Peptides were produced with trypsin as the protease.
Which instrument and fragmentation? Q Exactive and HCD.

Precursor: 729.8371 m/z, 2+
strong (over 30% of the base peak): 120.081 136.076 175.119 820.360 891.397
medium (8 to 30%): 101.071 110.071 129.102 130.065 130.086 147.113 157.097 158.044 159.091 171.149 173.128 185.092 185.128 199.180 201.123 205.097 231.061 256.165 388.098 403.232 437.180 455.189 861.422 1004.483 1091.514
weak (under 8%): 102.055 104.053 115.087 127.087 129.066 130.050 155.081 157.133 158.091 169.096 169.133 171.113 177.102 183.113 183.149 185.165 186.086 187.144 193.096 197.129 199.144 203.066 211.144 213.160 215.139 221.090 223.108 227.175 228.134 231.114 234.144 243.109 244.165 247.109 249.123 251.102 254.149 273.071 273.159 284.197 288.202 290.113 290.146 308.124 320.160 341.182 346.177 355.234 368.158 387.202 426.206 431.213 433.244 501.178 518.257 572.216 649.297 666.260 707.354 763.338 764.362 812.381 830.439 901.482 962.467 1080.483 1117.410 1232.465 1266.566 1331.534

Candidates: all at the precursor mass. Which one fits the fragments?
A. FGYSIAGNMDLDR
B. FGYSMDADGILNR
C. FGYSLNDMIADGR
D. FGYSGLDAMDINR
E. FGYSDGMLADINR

FGYSIAGNMDLDR (A). Matched b and y ions per candidate: 13 for A, 6 for B, 7 for C, 6 for D and 6 for E.

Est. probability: 99%
Fragment annotation: Imm-Y = 136.076; y8 = 891.397; Imm-F = 120.081; y1 = 175.119; y7 = 820.360; y10 = 1091.514; y9 = 1004.483; b2 = 205.097; y3 = 403.232; b4-H2O = 437.180; int AG-CO = 101.071; int SI-CO = 173.128; int SI = 201.123; int IA = 185.128; b4 = 455.189; int YS = 251.102; b3 = 368.158; int GYS-H2O = 290.113; int GYS = 308.124; int IA-CO = 157.133; y5 = 649.297; y4 = 518.257; y1-NH3 = 158.091; y6 = 763.338; a2 = 177.102; int SI-H2O = 183.113; int AG = 129.066; Imm-M = 104.053; int AGN = 243.109; int GY-CO = 193.096; int GY = 221.090; y2 = 290.146; int YS-CO = 223.108